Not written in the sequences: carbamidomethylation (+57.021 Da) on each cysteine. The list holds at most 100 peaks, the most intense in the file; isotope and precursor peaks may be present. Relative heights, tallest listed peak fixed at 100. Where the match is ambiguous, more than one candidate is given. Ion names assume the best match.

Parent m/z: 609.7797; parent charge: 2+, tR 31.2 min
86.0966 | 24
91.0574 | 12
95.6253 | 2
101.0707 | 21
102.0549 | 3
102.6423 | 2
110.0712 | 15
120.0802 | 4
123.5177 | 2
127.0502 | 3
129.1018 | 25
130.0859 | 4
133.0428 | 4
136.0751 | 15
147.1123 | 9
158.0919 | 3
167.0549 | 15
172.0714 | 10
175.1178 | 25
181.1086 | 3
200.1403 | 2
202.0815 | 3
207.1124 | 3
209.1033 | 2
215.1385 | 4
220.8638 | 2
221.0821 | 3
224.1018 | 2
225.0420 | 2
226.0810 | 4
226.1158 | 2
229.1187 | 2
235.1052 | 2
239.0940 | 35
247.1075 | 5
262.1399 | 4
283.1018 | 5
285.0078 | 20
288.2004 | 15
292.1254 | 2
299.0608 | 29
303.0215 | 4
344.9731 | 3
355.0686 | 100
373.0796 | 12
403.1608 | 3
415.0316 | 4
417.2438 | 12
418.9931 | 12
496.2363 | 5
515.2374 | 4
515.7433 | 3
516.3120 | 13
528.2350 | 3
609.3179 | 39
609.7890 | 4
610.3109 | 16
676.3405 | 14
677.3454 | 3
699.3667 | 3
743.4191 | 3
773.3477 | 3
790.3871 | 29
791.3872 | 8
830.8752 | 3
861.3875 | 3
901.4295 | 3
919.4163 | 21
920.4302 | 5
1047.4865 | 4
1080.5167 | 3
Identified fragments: 86.0966 immonium L/I, 101.0707 immonium Q, 102.0549 immonium E, 133.0428 immonium C(cam), 158.0919 y(1)-NH3, 172.0714 b(2), 175.1178 y(1), 283.1018 b(3)-NH3, 288.2004 y(2), 417.2438 y(3), 515.2374 y(8)-H2O++, 515.7433 y(8)-H2O++ iso1, 516.3120 y(4), 676.3405 y(5), 677.3454 y(5) iso1, 773.3477 y(6)-NH3, 790.3871 y(6), 791.3872 y(6) iso1, 919.4163 y(7), 1047.4865 y(8)
Candidates, best first:
- GNQENCVEIR: 99%
Modifications: only the fixed ones
Chemical formula: C47H79N17O19S
Theoretical neutral mass: 1217.5459 Da
Precursor error: -0.9 ppm
Explained intensity: 32%
Bond coverage: 8 of 9
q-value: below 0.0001
From protein: MRC (MEDL_68372, A0A8S3VHE5)
Location: 1177-1186
Observed mass: 1217.545 Da

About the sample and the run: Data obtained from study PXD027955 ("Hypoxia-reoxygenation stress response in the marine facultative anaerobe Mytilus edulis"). The specimen is from Mytilus edulis. Conditions of this sample: material: digestive gland mitochondria; extract: phosphoprotein enrichment; treatment: normoxic control. The protease used was trypsin. Mass spectrometer used: Q Exactive.